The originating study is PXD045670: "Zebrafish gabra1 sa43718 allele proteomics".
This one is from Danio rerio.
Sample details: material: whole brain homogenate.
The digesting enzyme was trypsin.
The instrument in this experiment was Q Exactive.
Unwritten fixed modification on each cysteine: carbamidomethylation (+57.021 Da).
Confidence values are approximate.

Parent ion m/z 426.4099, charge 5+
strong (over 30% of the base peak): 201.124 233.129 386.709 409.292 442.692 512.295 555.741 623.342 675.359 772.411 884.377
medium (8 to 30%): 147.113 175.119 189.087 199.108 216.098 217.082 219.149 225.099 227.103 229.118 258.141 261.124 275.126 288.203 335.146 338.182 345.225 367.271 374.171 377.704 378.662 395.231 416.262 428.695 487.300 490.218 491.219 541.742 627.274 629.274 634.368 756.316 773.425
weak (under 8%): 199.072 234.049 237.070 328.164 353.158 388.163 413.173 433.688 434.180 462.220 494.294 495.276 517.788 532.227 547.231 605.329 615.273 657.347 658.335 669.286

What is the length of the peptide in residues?
The peptide is 17 residues long.

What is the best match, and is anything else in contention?
SQHHHEQPEFVPYSHLR
Confidence in the match: near certain

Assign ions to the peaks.
y1 at 175.119, b2-17 at 199.072, internal PE-28 at 199.108, b2 at 216.098, internal SH at 225.099, internal PE at 227.103, internal PY-28 at 233.129, y6^3 at 258.141, internal PY at 261.124, internal HH at 275.126, y2 at 288.203, b3-18 at 335.146, y5^2 at 338.182, b3 at 353.158, internal PEF at 374.171, y6-18^2 at 377.704, b6^2 at 378.662, y6^2 at 386.709, internal YSH at 388.163, b7-18^2 at 433.688, b7-17^2 at 434.180, b7^2 at 442.692, a4 at 462.220, b4 at 490.218, b8^2 at 491.219, y4 at 512.295, internal HHEQ at 532.227, b9-17^2 at 547.231, b9^2 at 555.741, b5 at 627.274, b10^2 at 629.274, y5-18 at 657.347, y5-17 at 658.335, y5 at 675.359, b6 at 756.316, y6 at 772.411, b7 at 884.377